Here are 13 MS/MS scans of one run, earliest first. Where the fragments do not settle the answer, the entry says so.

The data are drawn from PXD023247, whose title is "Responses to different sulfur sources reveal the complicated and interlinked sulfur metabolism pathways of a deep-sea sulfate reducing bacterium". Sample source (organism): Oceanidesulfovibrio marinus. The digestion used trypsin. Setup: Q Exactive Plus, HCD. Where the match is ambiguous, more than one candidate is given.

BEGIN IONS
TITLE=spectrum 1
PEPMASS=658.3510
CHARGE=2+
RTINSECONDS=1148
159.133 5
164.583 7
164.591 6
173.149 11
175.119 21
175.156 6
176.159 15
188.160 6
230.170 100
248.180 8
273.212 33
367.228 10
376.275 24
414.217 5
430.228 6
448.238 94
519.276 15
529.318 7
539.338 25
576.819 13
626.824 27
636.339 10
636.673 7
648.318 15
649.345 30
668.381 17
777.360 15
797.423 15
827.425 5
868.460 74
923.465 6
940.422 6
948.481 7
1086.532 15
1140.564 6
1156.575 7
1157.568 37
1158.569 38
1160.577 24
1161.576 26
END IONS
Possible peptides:
#1 (tmt)-HMTEVLAER as its M+1 isotope: 0.25
Matched peaks:
  175.119 y1
  230.170 intact tag
  367.228 b1
  414.217 b5(2+)
  649.345 precursor-17(2+)
  827.425 b5
  948.481 y8

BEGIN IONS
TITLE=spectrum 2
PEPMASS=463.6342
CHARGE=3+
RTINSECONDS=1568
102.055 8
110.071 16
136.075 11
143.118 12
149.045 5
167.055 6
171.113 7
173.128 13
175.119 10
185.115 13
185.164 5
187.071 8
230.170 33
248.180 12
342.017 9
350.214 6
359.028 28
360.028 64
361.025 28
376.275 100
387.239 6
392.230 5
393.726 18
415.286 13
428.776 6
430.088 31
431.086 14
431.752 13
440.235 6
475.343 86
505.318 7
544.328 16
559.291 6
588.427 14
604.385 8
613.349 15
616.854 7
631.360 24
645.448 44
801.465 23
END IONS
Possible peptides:
#1 K(tmt)GESLGLVK(tmt): 0.95
Order not fixed by the main ion series: K1-G2
Matched peaks:
  102.055 imm(E)
  143.118 internal LG-28
  171.113 internal LG
  187.071 internal GE
  230.170 intact tag
  376.275 y1
  392.230 b6-18(2+)
  415.286 b2
  475.343 y2
  544.328 b3
  588.427 y3
  613.349 b4-18
  631.360 b4
  645.448 y4
  801.465 b6

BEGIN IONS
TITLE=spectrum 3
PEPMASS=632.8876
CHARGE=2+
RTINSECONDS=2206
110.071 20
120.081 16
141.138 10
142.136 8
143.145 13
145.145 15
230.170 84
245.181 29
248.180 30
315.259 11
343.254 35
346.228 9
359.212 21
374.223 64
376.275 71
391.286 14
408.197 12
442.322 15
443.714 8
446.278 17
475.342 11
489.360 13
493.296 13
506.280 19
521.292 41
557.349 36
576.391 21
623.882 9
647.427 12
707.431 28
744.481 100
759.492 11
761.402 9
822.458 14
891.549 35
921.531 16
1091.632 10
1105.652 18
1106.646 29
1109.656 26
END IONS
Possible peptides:
#1 (tmt)-LVDTMVK(tmt) as its M+1 isotope: 0.90
Order not fixed by the main ion series: T4-M5
Matched peaks:
  230.170 intact tag
  315.259 a1
  343.254 b1
  376.275 y1
  442.322 b2
  475.342 y2
  557.349 b3
  623.882 precursor-17(2+)
  707.431 y4
  822.458 y5
  921.531 y6

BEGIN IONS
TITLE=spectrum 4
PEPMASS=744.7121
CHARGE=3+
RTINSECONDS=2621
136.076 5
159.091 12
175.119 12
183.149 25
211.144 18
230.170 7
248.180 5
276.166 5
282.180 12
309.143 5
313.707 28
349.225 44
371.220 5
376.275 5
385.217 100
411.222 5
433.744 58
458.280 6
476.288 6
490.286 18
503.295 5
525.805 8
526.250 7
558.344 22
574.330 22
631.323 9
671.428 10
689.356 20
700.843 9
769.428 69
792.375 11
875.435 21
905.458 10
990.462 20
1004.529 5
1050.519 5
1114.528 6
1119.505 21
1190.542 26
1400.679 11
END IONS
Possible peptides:
#1 (tmt)-SMTDAGIVLPAVN(deam)PM(ox)DAQR: 0.20
#2 (tmt)-SMTDAGIVLPAVNPM(ox)DAQ(deam)R: 0.10
#3 (tmt)-SMTDAGIVLPAVNPM(ox)DAQR as its M+1 isotope: 0.10
The 1 Da shift has two readings: isotope or deamidation.
Matched peaks (first sequence):
  175.119 y1
  230.170 intact tag
  792.375 b6
  905.458 b7
  1004.529 b8

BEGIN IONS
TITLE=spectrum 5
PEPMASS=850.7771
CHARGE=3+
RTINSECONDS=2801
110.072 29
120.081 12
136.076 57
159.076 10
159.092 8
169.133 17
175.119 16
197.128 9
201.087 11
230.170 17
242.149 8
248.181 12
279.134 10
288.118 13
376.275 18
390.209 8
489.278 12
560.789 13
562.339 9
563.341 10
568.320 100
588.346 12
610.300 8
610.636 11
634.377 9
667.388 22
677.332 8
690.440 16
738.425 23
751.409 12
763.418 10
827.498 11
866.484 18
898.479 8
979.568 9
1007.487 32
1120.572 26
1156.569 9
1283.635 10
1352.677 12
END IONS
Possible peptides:
#1 (tmt)-YGIAEEDLYSAELQAVPAGPAR as its M+1 isotope: 0.99
Order not fixed by the main ion series: Y1-I3, E6-D7, S10-E12, P17-A21
Matched peaks:
  136.076 imm(Y)
  159.076 internal SA
  169.133 internal VP-28
  175.119 y1
  197.128 internal VP
  201.087 internal AE
  230.170 intact tag
  242.149 internal LQ
  288.118 internal SAE
  563.341 b3
  568.320 y6
  634.377 b4
  667.388 y7
  738.425 y8
  763.418 b5
  866.484 y9
  979.568 y10
  1007.487 b7
  1120.572 b8
  1283.635 b9

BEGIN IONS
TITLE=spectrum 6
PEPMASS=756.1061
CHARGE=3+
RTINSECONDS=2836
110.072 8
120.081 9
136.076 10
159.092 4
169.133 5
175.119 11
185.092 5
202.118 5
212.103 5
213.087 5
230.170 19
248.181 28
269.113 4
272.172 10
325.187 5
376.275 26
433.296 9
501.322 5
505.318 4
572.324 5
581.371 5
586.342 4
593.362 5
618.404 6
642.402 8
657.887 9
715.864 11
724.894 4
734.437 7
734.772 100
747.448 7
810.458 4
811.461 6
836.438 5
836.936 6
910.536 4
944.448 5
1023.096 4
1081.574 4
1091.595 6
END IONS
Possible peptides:
#1 (tmt)-EHLETIEPNLLELEK(tmt) as its M+1 isotope: 0.65
Matched peaks:
  110.072 imm(H)
  230.170 intact tag
  376.275 y1
  505.318 y2
  618.404 y3
  747.448 y4
  1081.574 b7

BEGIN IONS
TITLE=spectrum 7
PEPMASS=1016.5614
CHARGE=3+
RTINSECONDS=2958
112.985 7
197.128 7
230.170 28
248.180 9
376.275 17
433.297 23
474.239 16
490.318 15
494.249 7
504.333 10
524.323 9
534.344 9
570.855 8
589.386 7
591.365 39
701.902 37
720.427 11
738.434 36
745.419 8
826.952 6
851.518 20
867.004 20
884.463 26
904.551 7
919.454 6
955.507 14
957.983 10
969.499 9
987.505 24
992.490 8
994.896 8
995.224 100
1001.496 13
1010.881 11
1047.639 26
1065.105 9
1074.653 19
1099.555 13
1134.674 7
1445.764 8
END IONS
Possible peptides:
#1 (tmt)-TM(ox)C(cam)PALPLADK(tmt)EGDGIAIMVGGK(tmt): 0.90
Cleavage: one end was not made by the enzyme; Order not fixed by the main ion series: T1-L6, P7-D10, K11-D14, G15-I16, A17-I18
Matched peaks:
  230.170 intact tag
  376.275 y1
  433.297 y2
  490.318 y3
  589.386 y4
  720.427 y5
  867.004 y13(2+)
  904.551 y7
  919.454 b6
  987.505 b14(2+)
  995.224 precursor-64(3+)
  1010.881 precursor-17(3+)
  1065.105 y17(2+)
  1074.653 y9
  1099.555 b17-17(2+)

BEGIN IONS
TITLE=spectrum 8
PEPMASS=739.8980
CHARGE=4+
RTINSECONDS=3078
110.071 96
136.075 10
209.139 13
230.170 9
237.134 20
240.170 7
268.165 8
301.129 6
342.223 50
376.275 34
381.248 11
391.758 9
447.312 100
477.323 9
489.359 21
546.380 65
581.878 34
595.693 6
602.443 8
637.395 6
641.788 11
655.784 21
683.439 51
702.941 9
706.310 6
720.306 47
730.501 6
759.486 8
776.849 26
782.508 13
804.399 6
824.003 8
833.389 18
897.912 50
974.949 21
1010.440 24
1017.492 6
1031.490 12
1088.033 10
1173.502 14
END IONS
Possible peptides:
#1 (tmt)-NFGEW(diox)DYHEILEPGILVHVAK(tmt): 0.80
Matched peaks:
  110.071 imm(H)
  136.075 imm(Y)
  209.139 internal VH-28
  230.170 intact tag
  237.134 internal VH
  268.165 internal PGI
  301.129 internal YH
  342.223 y4(2+)
  376.275 y1
  381.248 internal PGIL
  391.758 y5(2+)
  447.312 y2
  546.380 y3
  581.878 y9(2+)
  637.395 y10-18(2+)
  655.784 b8(2+)
  683.439 y4
  702.941 y11(2+)
  720.306 b9(2+)
  759.486 y12(2+)
  776.849 b10(2+)
  782.508 y5
  804.399 b18(3+)
  824.003 y13(2+)
  833.389 b11(2+)
  897.912 b12(2+)
  974.949 b14(2+)
  1010.440 b6
  1031.490 b15(2+)
  1088.033 b16(2+)
  1173.502 b7

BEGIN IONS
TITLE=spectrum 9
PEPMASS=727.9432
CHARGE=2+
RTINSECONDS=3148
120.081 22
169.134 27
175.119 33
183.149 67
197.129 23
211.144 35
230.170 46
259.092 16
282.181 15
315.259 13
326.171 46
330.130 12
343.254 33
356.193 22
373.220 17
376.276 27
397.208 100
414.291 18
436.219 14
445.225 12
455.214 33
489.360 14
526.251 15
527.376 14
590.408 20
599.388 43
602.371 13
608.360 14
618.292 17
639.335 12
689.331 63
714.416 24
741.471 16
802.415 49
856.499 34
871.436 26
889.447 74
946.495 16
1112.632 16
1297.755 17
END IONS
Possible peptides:
#1 (tmt)-LALVN(deam)DIIPTR: 0.99
Order not fixed by the main ion series: V4-N5, P9-T10
Matched peaks:
  175.119 y1
  230.170 intact tag
  315.259 a1
  330.130 internal VN(deam)D
  343.254 b1
  356.193 y3-17
  373.220 y3
  414.291 b2
  527.376 b3
  599.388 y5
  714.416 y6
  741.471 b5
  856.499 b6
  1112.632 y10

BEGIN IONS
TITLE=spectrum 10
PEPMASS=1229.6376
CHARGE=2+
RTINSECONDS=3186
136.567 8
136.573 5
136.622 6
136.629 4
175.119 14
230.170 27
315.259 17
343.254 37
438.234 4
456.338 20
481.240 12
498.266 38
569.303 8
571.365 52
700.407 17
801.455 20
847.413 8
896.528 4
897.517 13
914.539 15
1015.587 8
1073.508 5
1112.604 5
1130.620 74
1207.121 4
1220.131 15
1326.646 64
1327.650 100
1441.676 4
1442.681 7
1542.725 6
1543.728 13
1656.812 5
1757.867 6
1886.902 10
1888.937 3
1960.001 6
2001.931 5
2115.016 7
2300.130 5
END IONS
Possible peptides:
#1 (tmt)-ILDETITDPVGPEFMAPPER as its M+2 isotope: 0.99
Order not fixed by the main ion series: P9-G11, P12-E13, F14-M15, P17-E19
Matched peaks:
  175.119 y1
  230.170 intact tag
  315.259 a1
  343.254 b1
  456.338 b2
  481.240 y4-17
  498.266 y4
  569.303 y5
  571.365 b3
  700.407 b4
  801.455 b5
  847.413 y7
  896.528 b6-18
  914.539 b6
  1015.587 b7
  1073.508 y9
  1112.604 b8-18
  1130.620 b8
  1326.646 y12
  1327.650 y12 M+1
  1441.676 y13
  1442.681 y13 M+1
  1542.725 y14
  1543.728 y14 M+1

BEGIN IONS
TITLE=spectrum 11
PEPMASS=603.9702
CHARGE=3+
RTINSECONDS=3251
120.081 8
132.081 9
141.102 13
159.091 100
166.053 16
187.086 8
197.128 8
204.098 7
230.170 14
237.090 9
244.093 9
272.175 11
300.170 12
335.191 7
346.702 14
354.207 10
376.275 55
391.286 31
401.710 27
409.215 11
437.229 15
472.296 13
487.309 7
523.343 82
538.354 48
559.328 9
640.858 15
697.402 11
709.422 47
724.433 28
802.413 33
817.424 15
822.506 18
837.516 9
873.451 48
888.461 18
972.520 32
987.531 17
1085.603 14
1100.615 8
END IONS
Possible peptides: no reliable match

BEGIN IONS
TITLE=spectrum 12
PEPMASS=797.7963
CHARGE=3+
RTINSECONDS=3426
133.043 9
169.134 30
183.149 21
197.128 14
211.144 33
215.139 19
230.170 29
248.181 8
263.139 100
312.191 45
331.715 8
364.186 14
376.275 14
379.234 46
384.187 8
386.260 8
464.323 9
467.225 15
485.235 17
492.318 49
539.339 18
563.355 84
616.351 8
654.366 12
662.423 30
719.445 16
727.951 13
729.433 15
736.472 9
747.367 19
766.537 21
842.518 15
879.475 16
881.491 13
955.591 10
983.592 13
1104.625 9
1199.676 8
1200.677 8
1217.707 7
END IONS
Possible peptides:
#1 (tmt)-DTGLLLLDEPLVNLDYK(tmt) as its M+2 isotope: 0.90
Order not fixed by the main ion series: D1-L4, L7-E9, P10-V12, N13-L14
Matched peaks:
  230.170 intact tag
  376.275 y1
  539.339 y2
  616.351 b4
  654.366 y3
  729.433 b5
  842.518 b6
  881.491 y5
  1199.676 b9
  1200.677 b9 M+1

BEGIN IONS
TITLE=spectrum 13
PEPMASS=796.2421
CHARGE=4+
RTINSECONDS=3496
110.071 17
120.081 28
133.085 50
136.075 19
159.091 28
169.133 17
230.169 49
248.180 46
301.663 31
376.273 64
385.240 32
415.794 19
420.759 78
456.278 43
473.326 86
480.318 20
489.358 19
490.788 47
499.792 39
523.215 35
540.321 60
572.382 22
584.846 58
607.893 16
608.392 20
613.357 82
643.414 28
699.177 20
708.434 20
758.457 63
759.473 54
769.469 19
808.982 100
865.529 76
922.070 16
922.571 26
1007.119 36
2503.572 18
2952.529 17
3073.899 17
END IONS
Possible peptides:
#1 (tmt)-IALQNAASVAGLLLTTEAAIAEK(tmt)PK(tmt) as its M+1 isotope: 0.90
Order not fixed by the main ion series: I1-N5, A6-A10, G11-L12, T16-E17, I20-A21
Matched peaks:
  230.169 intact tag
  376.273 y1
  415.794 y3(2+)
  473.326 y2
  480.318 y4(2+)
  572.382 y6(2+)
  607.893 y7(2+)
  608.392 y7(2+) M+1
  643.414 y8(2+)
  758.457 y10(2+)
  769.469 b5
  808.982 y11(2+)
  865.529 y12(2+)
  922.070 y13(2+)
  922.571 y13(2+) M+1
  1007.119 y15(2+)